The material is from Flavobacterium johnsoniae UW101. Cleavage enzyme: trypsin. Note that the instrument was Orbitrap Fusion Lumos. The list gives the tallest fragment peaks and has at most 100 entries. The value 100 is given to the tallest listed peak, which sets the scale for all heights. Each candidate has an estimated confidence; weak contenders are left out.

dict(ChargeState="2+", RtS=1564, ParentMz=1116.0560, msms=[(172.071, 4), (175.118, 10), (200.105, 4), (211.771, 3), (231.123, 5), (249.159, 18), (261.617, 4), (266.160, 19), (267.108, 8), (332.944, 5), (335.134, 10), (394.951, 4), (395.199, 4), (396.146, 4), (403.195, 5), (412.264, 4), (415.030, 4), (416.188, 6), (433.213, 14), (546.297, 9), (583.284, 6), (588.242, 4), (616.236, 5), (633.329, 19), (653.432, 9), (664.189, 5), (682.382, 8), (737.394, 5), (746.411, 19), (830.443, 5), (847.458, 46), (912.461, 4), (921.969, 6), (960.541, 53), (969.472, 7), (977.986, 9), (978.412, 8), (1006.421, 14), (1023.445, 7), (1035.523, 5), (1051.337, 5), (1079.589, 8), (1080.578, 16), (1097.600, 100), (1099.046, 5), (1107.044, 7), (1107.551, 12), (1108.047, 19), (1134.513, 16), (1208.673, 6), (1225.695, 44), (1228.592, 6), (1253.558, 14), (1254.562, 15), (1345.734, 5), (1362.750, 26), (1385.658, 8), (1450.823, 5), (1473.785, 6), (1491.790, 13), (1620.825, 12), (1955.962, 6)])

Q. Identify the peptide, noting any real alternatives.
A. YLNGYEEHKHLTLSISGNR
Match probability: 0.99
Runners-up: none

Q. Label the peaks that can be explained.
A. 172.071 -> NG internal, 175.118 -> y1, 249.159 -> a2, 266.160 -> HK internal, 267.108 -> EH internal, 335.134 -> NGY internal, 395.199 -> EHK internal, 396.146 -> EEH internal, 416.188 -> y4-NH3, 433.213 -> y4, 546.297 -> y5, 633.329 -> y6, 737.394 -> y13-H2O++, 746.411 -> y7, 847.458 -> y8, 960.541 -> y9, 969.472 -> y17-NH3++, 977.986 -> y17++, 1006.421 -> b8, 1079.589 -> y10-H2O, 1080.578 -> y10-NH3, 1097.600 -> y10, 1107.044 -> p-H2O++, 1107.551 -> p-NH3++, 1108.047 -> p-NH3++ iso1, 1134.513 -> b9, 1208.673 -> y11-NH3, 1225.695 -> y11, 1253.558 -> b10-H2O, 1254.562 -> b10-H2O iso1, 1345.734 -> y12-NH3, 1362.750 -> y12, 1473.785 -> y13-H2O, 1491.790 -> y13, 1620.825 -> y14

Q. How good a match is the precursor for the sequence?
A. Error -7.0 ppm vs. calculated m/z 1116.0638.

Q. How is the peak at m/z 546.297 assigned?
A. That's y5 at m/z 546.297, in other words the last 5 residues (ISGNR), charge 1+.